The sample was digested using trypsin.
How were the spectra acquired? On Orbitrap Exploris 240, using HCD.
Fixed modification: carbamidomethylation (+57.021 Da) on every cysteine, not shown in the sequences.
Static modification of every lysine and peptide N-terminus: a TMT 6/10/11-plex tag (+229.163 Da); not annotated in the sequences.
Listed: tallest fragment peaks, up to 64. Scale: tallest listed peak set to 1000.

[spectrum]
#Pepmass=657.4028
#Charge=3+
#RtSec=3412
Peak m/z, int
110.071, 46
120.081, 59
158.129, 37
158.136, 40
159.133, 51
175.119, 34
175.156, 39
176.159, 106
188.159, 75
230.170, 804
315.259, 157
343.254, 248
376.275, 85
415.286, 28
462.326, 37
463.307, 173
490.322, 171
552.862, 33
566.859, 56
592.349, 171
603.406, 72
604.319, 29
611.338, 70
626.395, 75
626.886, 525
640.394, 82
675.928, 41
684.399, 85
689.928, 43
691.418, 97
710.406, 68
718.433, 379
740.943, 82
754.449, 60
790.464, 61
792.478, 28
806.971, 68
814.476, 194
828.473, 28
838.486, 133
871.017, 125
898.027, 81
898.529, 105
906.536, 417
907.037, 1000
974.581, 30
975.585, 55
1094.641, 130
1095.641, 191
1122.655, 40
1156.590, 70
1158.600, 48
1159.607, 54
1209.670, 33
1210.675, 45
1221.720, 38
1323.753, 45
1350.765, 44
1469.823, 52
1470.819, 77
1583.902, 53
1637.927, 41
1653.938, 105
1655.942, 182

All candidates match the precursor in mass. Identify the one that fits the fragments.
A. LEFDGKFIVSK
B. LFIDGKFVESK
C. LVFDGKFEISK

Pick B, LFIDGKFVESK. Ion matches (b and y): 5 for A, 17 for B and 6 for C.

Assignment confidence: high
Peak annotations:
tag ion 230.170
y7²⁺ 626.886
b4 718.433
b1 343.254
y10²⁺ 814.476
y2 463.307
y3 592.349
b2 490.322
a1 315.259
y5 838.486
y4 691.418
y1 376.275
y8²⁺ 684.399
y9²⁺ 740.943
b7²⁺ 640.394
b3 603.406
b9²⁺ 754.449
imm F 120.081
b6²⁺ 566.859
y8-NH3 1350.765
b8²⁺ 689.928
a2 462.326